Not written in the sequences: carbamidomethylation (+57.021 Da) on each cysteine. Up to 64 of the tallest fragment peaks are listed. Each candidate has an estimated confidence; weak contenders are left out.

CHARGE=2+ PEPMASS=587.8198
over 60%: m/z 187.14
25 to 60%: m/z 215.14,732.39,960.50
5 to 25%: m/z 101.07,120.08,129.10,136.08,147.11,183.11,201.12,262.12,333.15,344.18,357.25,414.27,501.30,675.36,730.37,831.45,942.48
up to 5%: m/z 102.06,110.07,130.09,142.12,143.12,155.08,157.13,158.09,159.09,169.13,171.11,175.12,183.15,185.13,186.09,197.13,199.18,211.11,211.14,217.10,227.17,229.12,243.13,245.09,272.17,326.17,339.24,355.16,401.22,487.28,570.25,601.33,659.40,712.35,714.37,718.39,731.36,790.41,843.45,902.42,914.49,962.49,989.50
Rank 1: TIEVGSSSGPLK
Chance of being right: 0.99
Not ruled out: none close
Chemical formula: C50H87N13O19 | Error: +0.8 ppm | Order taken from the database: T1-I2, P10-L11
Fragment annotation: immonium E (102.06), y1-H2O (129.10), y1-NH3 (130.09), y1 (147.11), int GP (155.08), int PL-CO (183.15), a2 (187.14), b2-H2O (197.13), int EV-CO (201.12), int EV-H2O (211.11), int PL (211.14), b2 (215.14), int EV (229.12), int IE (243.13), b3-H2O (326.17), y3-H2O (339.24), b3 (344.18), y3 (357.25), y4 (414.27), y5 (501.30), y7 (675.36), y8-H2O (714.37), y8 (732.39), y9 (831.45), y10-H2O (942.48), y10 (960.50)
Apparently also in the isolation window: FNAIEGGPGSVK, 2+, precursor 588.31. Ions: b2 (262.12), b3 (333.15), y5 (487.28), y7 (601.33), y8 (730.37), y9 (843.45), y10 (914.49)

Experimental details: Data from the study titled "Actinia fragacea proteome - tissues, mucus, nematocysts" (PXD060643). The sample material stems from Actinia fragacea. The sample: material: nematocysts; extract: SDT buffer protein extract, trypsin digest. The digest was prepared with trypsin. MS/MS acquired on Q Exactive HF.